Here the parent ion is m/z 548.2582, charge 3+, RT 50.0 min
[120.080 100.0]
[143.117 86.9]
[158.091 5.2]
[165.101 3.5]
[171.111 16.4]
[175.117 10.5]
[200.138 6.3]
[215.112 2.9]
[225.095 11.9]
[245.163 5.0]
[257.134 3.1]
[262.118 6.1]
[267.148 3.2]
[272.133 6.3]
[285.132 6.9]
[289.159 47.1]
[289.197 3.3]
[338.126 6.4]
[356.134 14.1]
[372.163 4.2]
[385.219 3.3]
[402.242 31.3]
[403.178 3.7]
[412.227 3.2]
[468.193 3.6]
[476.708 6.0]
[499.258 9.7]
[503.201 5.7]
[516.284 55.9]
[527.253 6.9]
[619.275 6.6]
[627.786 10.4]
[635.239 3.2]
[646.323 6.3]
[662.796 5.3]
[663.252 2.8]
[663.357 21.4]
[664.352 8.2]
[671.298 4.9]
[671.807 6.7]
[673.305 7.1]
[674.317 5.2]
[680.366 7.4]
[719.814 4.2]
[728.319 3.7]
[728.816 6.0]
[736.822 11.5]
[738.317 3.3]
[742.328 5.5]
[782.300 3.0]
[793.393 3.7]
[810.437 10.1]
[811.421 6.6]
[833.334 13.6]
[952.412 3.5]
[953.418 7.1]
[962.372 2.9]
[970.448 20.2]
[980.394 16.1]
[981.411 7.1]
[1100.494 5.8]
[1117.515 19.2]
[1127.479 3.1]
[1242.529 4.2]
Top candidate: GLMSHFC[Carbamidomethyl]FFNLGGR (confidence 0.99)
PTMs: carbamidomethylation on C7
Molecular formula: C74H107N21O18S2
Cleavages seen: 11 of 13
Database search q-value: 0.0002
Neutral mass: 1641.753 Da
Ion assignments: Imm-F (120.080) | a_2 (143.117) | y_5 (516.284) | y_3 (289.159) | y_4 (402.242) | y_6 (663.357) | y_8 (970.448) | y_9 (1117.515) | b_2 (171.111) | b_8 (980.394) | internal-MSH (356.134) | b_7 (833.334) | internal-SH (225.095) | y_12++ (736.822) | y_1 (175.117) | y_10++ (627.786) | y_5-NH3 (499.258) | b_6 (673.305) | y_8-NH3 (953.418) | internal-HF (285.132) | y_10-NH3++ (619.275) | internal-MSH-H2O (338.126) | y_6-NH3 (646.323) | y_3-NH3 (272.133) | internal-FN (262.118) | y_12-NH3++ isotope (728.816) | y_9-NH3 (1100.494) | internal-MSHF (503.201) | y_11-NH3++ (662.796) | y_1-NH3 (158.091) | y_11++ (671.298) | internal-SHF (372.163) | y_7-NH3 (793.393) | y_12-NH3++ (728.319) | a_8 (952.412) | y_4-NH3 (385.219) | b_9 (1127.479) | y_2-NH3 (215.112)

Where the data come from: Digest: trypsin. Note that the data were acquired on Orbitrap Exploris 480 with HCD fragmentation.